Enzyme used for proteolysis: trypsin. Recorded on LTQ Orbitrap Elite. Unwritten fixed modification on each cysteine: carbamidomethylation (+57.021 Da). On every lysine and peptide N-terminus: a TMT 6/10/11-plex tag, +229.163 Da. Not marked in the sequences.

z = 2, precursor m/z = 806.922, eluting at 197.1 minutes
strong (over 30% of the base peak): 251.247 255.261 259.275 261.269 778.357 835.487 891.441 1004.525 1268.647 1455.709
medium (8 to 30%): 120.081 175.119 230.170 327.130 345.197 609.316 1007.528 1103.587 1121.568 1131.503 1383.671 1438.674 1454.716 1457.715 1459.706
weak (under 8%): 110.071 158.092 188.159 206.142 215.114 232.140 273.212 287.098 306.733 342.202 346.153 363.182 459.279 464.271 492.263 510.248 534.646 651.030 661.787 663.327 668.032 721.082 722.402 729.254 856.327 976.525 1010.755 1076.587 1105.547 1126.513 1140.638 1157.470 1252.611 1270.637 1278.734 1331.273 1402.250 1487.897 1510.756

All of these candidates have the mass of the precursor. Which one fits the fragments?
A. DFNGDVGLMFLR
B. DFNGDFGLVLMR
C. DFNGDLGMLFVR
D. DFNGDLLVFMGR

D
The b and y ions that match come to 9 for A, 9 for B, 11 for C and 17 for D.

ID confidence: 0.99
Assigned peaks:
mz,ion
120.081,Imm-F
158.092,y1-17
175.119,y1
215.114,y2-17
230.170,tag ion
232.140,y2
287.098,internal-NGD
342.202,internal-DLL
345.197,b1
346.153,y3-17
363.182,y3
464.271,a2
492.263,b2
510.248,y4
609.316,y5
663.327,b4
722.402,y6
778.357,b5
835.487,y7
891.441,b6
976.525,a7
1004.525,b7
1007.528,y9
1103.587,b8
1121.568,y10
1268.647,y11